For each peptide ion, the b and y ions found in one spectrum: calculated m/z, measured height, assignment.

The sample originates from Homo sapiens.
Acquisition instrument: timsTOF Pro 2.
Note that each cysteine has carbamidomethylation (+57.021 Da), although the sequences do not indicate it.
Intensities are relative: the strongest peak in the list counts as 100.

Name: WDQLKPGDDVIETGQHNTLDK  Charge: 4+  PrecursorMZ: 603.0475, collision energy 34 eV
262.1397 63 y2
302.1135 95 b2
364.1903 37 y6++
456.7303 100 y8++
476.2715 48 y4
507.2542 58 y9++
528.2433 85 b9++
543.2562 37 b4
590.3144 61 y5
628.3175 81 y11++
677.8517 33 y12++
727.3734 22 y6
821.3894 54 y15++
855.4319 27 y7
869.9158 43 y16++
912.4534 42 y8
967.4556 37 b17++
1013.5010 38 y9
1055.4792 34 b9

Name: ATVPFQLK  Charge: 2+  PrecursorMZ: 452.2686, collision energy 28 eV
388.2554 26 y3
535.3239 20 y4
632.3766 100 y5
731.4451 27 y6
832.4927 11 y7

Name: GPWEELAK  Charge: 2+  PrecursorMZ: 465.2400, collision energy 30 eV
218.1499 43 y2
331.2340 40 y3
460.2766 50 y4
589.3192 96 y5
599.2460 47 b5
775.3985 100 y6
783.3672 27 b7
872.4512 20 y7

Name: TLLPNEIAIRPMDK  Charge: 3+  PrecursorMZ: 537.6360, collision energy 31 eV
215.1390 38 b2
328.2231 39 b3
393.1802 26 y3
415.7313 34 y7++
490.2330 38 y4
539.3188 30 b5
593.8161 34 y10++
642.3425 100 y11++
646.3341 25 y5
698.8845 21 y12++
759.4182 2 y6
830.4553 21 y7
943.5394 53 y8
1072.5819 22 y9
1186.6249 18 y10

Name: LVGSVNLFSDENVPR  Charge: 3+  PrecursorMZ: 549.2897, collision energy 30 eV
272.1717 39 y2
357.2133 28 b4
456.2816 33 b5
485.2831 39 y4
570.3246 62 b6
614.3256 37 y5
683.4086 37 b7
729.3526 20 y6
816.3846 100 y7
830.4771 28 b8
963.4531 27 y8

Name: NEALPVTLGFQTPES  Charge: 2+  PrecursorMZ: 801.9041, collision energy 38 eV
244.0928 65 b2
315.1299 63 b3
332.1452 46 y3
428.2140 53 b4
624.3351 52 b6
725.3828 100 b7
765.3414 87 y7
838.4669 48 b8
878.4254 41 y8
895.4883 44 b9
1175.5942 24 y11
1271.6631 39 b12

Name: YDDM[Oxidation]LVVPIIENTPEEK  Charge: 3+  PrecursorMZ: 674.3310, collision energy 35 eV
502.2508 90 y4
585.3061 100 y10++
603.2985 66 y5
654.2440 76 b5
717.3414 63 y6
753.3124 51 b6
846.3840 90 y7
852.3808 71 b7
959.4680 83 y8
1169.6049 56 y10

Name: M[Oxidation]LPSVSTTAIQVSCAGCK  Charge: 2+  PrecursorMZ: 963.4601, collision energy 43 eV
261.1267 85 b2
358.1795 65 b3
364.1649 21 y3
595.2327 80 y5
682.2647 100 y6
781.3331 81 y7
833.4073 54 b8
904.4445 33 b9
1017.5285 85 b10
1093.5128 59 y10
1382.6403 38 y13

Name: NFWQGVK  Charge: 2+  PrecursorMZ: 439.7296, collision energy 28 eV
246.1812 64 y2
262.1186 65 b2
303.2027 21 y3
431.2613 84 y4
617.3406 100 y5
732.3464 67 b6
764.4090 59 y6